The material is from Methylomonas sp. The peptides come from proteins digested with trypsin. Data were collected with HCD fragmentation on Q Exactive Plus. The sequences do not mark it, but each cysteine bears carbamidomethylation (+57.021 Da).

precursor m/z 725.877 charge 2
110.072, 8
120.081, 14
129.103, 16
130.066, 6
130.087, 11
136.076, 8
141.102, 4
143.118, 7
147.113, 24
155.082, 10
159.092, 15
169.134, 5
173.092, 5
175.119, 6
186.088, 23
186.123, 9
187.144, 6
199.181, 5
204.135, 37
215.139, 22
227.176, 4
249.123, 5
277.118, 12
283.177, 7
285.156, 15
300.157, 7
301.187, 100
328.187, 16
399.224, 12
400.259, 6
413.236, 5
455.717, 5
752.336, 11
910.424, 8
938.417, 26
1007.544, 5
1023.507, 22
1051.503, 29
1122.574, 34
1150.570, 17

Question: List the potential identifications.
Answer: DREFFGWIVPGK
Estimated probability: 99%

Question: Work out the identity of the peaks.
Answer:
120.08	imm(F)
129.10	y(1)-H2O
130.09	y(1)-NH3
147.11	y(1)
155.08	PG internal
159.09	imm(W)
186.12	y(2)-H2O
204.14	y(2)
249.12	EF-CO internal
277.12	EF internal
283.18	y(3)-H2O
301.19	y(3)
400.26	y(4)
752.34	b(6)
910.42	a(7)
938.42	b(7)
1023.51	a(8)
1051.50	b(8)
1122.57	a(9)
1150.57	b(9)

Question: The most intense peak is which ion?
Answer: The peak at m/z 301.187 belongs to y(3), i.e. the last 3 residues (PGK), charge 1+.

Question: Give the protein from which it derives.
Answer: Na(+)-translocating NADH-quinone reductase subunit A (nqrA, A0ABY2CFR5, Methylomonas methanica), residues 346 to 357 (other genes whose proteins hold it: 1).

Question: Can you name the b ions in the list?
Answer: b6, b7, b8 and b9.